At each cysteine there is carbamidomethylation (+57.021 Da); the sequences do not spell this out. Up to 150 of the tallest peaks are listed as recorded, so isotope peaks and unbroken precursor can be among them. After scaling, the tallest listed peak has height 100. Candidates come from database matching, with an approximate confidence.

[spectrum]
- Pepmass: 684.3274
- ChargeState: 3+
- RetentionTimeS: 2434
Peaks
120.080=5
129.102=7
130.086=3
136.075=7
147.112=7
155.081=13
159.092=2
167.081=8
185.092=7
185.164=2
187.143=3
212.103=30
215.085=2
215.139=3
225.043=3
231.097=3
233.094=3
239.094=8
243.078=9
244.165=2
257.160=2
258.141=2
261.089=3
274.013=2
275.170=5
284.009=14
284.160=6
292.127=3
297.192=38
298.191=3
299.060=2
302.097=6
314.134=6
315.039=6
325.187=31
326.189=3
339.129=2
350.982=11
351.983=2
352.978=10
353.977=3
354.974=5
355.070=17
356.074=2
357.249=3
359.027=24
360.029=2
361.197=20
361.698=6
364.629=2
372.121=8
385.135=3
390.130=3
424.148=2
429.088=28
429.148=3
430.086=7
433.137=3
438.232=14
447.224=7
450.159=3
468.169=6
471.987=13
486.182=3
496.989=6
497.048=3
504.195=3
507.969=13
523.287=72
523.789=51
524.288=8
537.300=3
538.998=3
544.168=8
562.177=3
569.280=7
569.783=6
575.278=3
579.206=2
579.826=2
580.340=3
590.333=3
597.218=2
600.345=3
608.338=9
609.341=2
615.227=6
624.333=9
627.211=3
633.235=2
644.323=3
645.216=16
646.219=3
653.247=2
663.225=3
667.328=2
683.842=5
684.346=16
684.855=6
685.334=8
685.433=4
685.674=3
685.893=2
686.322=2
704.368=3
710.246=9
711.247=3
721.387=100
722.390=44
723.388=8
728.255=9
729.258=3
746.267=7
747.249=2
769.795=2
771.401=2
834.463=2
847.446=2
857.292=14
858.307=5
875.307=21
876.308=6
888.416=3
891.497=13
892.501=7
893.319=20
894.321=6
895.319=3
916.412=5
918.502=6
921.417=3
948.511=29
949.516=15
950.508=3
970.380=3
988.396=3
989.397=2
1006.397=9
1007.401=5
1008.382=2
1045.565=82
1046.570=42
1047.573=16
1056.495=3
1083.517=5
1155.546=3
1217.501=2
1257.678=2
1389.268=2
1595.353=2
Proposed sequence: EMEGDTTEIPGGLPSVYQK (99%)
Chemical formula: C88H139N21O33S; Monoisotopic mass: 2049.9565 Da; Source protein: TBCC domain-containing protein 1 (TBCCD1, Q9NVR7)
Fragment matches:
| m/z | ion |
|---|---|
| 721.387 | y6+ |
| 1045.565 | y10+ |
| 523.287 | y10++ |
| 523.789 | y10++ M+1 |
| 722.390 | y6+ M+1 |
| 1046.570 | y10+ M+1 |
| 325.187 | int(IPGG) |
| 212.103 | int(PGG) |
| 948.511 | y9+ |
| 875.307 | b8-H2O+ |
| 893.319 | b8+ |
| 361.197 | y6++ |
| 1047.573 | y10+ M+2 |
| 645.216 | b6-H2O+ |
| 949.516 | y9+ M+1 |
| 438.232 | y3+ |
| 155.081 | int(PG) |
| 891.497 | y8+ |
| 1006.397 | b9+ |
| 243.078 | b2-H2O+ |
| 624.333 | y5+ |
| 723.388 | y6+ M+2 |
| 544.168 | b5-H2O+ |
| 167.081 | int(PS-H2O) |
| 524.288 | y10++ M+2 |
| 372.121 | b3-H2O+ |
| 746.267 | b7-H2O+ |
| 147.112 | y1+ |
| 136.075 | imm(Y) |
| 185.092 | int(PS) |
| 447.224 | int(PSVY) |
| 129.102 | y1-H2O+ |
| 892.501 | y8+ M+1 |
| 361.698 | y6++ M+1 |
| 284.160 | int(PSV) |
| 876.308 | b8-H2O+ M+1 |
| 894.321 | b8+ M+1 |
| 302.097 | int(EGD) |
| 1007.401 | b9+ M+1 |
| 275.170 | y2+ |
| 292.127 | int(YQ) |
| 663.225 | b6+ |
| 433.137 | int(MEGD) |
| 895.319 | b8+ M+2 |
| 646.219 | b6-H2O+ M+1 |
| 562.177 | b5+ |
| 261.089 | b2+ |
| 537.300 | y4+ |
| 575.278 | int(PSVYQ) |
| 231.097 | int(TE) |
| 988.396 | b9-H2O+ |
| 130.086 | y1-NH3+ |
| 390.130 | b3+ |
| 233.094 | a2+ |
| 326.189 | int(IPGG) M+1 |
| 258.141 | y2-NH3+ |
| 989.397 | b9-H2O+ M+1 |
| 257.160 | y2-H2O+ |
| 834.463 | y7+ |
| 1217.501 | b12+ |
| 579.826 | y11++ |

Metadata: Organism(s): Homo sapiens. How were the ions fragmented? By HCD.